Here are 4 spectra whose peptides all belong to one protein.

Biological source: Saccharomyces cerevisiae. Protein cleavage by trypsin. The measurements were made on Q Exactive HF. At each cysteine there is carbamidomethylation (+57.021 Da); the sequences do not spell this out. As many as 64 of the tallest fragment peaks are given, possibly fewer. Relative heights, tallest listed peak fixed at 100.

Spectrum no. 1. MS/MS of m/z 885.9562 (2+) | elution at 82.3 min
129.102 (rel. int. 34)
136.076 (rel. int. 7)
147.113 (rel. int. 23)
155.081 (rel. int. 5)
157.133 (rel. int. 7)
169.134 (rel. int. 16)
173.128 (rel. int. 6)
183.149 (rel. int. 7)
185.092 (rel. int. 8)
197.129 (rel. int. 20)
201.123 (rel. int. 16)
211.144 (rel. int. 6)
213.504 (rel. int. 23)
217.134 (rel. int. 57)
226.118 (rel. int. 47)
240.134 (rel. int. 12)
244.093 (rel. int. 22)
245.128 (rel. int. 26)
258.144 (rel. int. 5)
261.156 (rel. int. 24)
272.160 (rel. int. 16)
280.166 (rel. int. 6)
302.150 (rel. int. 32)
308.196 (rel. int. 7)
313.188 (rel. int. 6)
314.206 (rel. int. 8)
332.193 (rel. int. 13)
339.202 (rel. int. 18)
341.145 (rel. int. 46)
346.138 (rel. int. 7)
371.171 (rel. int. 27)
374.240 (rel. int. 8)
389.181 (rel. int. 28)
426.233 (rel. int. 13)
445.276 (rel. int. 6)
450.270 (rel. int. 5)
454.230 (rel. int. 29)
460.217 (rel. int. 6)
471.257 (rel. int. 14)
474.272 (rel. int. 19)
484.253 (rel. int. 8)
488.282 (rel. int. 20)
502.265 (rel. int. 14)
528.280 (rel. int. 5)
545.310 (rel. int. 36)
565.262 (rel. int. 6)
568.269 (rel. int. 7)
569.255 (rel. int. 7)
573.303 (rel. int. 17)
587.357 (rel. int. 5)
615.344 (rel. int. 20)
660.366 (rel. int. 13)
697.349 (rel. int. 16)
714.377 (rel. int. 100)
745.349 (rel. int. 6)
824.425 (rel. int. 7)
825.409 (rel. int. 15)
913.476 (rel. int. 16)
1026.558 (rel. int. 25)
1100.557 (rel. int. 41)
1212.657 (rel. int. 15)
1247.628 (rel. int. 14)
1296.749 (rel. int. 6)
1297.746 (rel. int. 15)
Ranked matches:
- GADPFGSILAQPENLNK: 99%
Fragment matches: 129.102 y1-H2O, 147.113 y1, 240.134 internal-GSI-H2O, 244.093 b3, 258.144 internal-GSI, 261.156 y2, 302.150 internal-PFG, 313.188 internal-LAQ, 314.206 internal-SIL, 341.145 b4, 374.240 y3, 389.181 internal-PFGS, 454.230 internal-PENL, 471.257 y4-NH3, 488.282 y4, 502.265 internal-PFGSI, 568.269 internal-PENLN, 697.349 y6-NH3, 714.377 y6, 745.349 b8, 824.425 y7-H2O, 825.409 y7-NH3, 913.476 y8, 1026.558 y9

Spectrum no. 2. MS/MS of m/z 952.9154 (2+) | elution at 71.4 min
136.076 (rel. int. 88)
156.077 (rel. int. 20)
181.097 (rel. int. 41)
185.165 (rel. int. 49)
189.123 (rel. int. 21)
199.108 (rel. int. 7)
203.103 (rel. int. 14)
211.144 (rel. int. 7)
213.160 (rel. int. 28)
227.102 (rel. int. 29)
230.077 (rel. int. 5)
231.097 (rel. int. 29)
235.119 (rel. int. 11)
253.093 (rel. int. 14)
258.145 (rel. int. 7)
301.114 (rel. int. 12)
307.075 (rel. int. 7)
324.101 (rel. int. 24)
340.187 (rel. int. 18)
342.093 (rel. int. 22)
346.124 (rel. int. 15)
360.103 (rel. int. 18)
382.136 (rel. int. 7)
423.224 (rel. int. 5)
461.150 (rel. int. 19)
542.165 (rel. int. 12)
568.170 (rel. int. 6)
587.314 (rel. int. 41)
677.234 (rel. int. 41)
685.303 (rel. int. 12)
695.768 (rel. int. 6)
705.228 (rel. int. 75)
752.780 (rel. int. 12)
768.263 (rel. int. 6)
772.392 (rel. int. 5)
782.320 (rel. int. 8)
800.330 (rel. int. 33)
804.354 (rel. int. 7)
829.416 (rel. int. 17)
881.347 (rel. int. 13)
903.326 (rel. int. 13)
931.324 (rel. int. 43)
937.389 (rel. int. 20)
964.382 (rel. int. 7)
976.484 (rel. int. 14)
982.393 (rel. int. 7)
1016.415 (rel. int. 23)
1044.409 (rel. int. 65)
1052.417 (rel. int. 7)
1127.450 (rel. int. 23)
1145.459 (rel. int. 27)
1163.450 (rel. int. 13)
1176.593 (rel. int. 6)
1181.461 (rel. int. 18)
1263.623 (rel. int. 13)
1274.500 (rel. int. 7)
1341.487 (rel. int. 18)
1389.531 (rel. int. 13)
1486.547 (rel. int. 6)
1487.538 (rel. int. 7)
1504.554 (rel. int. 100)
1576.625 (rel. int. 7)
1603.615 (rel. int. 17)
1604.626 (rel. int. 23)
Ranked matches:
- YCEDHPELTEDDVIVA: 99%
Fragment matches: 136.076 imm Y, 185.165 internal-VI-CO, 189.123 y2, 199.108 internal-PE-CO, 203.103 internal-TE-CO, 213.160 internal-VI, 227.102 internal-PE, 231.097 internal-TE, 235.119 internal-HP, 253.093 internal-DH, 324.101 b2, 340.187 internal-PEL, 342.093 internal-EDD-H2O, 346.124 internal-TED, 360.103 internal-EDD, 382.136 internal-EDH, 461.150 internal-TEDD, 542.165 internal-CEDH, 568.170 b4, 677.234 a5, 685.303 internal-PELTED, 705.228 b5, 752.780 b12^2, 903.326 a7, 931.324 b7, 1016.415 a8, 1044.409 b8, 1127.450 b9-H2O, 1145.459 b9, 1274.500 b10, 1389.531 b11, 1486.547 b12-H2O, 1487.538 b12-H2O M+1, 1504.554 b12, 1603.615 b13, 1604.626 b13 M+1

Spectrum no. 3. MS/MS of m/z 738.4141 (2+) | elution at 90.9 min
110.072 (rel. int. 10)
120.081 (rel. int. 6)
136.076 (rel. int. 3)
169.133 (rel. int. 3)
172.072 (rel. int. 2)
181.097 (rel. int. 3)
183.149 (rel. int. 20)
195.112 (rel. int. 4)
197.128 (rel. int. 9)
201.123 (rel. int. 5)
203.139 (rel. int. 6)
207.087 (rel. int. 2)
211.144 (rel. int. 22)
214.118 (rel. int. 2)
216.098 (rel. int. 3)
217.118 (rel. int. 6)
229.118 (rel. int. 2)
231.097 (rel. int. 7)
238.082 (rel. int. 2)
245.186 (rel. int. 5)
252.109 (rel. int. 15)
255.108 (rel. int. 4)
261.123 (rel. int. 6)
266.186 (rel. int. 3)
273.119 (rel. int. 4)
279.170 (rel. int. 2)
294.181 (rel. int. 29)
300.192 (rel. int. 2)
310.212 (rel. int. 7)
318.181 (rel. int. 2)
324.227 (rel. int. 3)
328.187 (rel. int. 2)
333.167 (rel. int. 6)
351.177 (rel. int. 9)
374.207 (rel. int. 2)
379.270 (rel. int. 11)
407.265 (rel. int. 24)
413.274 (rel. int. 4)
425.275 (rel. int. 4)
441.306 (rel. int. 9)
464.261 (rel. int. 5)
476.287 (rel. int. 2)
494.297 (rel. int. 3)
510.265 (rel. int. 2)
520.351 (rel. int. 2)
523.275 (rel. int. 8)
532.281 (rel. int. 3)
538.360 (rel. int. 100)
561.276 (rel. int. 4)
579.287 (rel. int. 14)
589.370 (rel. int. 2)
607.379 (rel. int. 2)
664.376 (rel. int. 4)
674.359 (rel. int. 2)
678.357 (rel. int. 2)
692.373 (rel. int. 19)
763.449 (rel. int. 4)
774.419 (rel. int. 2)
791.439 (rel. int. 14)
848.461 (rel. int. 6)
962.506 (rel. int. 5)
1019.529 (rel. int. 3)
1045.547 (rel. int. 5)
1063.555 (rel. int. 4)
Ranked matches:
- HNVIDLVGNTPLIA: 99%
Fragment matches: 110.072 imm H, 203.139 y2, 252.109 b2, 255.108 internal-GNT-H2O, 273.119 internal-GNT, 324.227 internal-PLI, 328.187 internal-VID, 333.167 b3-H2O, 351.177 b3, 413.274 y4, 425.275 internal-TPLI, 464.261 b4, 523.275 b10-H2O^2, 532.281 b10^2, 561.276 b5-H2O, 579.287 b5, 664.376 a6, 674.359 b6-H2O, 692.373 b6, 763.449 a7, 774.419 b7-NH3, 791.439 b7, 848.461 b8, 962.506 b9, 1045.547 b10-H2O, 1063.555 b10

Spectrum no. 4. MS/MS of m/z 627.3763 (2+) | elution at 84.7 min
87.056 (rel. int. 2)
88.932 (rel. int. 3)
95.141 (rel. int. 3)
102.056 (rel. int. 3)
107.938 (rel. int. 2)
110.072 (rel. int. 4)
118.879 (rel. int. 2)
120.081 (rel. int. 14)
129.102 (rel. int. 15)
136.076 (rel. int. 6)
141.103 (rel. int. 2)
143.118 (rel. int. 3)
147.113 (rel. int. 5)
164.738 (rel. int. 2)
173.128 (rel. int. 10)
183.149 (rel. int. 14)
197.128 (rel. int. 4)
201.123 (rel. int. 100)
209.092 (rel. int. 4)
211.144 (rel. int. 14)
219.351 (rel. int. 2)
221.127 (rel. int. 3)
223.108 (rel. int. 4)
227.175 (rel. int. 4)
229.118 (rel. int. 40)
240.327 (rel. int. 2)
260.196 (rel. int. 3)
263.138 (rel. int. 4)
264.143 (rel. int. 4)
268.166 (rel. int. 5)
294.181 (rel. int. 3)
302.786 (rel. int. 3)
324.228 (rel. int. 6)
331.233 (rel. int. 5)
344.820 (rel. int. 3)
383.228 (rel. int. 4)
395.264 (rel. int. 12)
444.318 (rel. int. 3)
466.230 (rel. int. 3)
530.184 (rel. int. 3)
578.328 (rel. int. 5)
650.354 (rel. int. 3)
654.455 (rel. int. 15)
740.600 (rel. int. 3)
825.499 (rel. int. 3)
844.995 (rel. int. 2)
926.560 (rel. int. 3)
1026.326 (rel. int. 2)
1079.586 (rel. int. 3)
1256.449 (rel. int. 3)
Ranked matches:
- DLVGNTPLIALK: 99%
Fragment matches: 87.056 imm N, 129.102 y1-H2O, 147.113 y1, 183.149 internal-PL-CO, 201.123 a2, 211.144 internal-PL, 227.175 internal-LI, 229.118 b2, 260.196 y2, 324.228 internal-PLI, 331.233 y3, 395.264 internal-PLIA, 444.318 y4, 654.455 y6, 926.560 y9

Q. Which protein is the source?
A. Cystathionine beta-synthase (CYS4, P32582).

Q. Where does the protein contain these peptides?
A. HNVIDLVGNTPLIA (12-25), DLVGNTPLIALK (16-27), GADPFGSILAQPENLNK (219-235), YCEDHPELTEDDVIVA (300-315).

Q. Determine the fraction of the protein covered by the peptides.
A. covered=49; length=507 residues; coverage=10%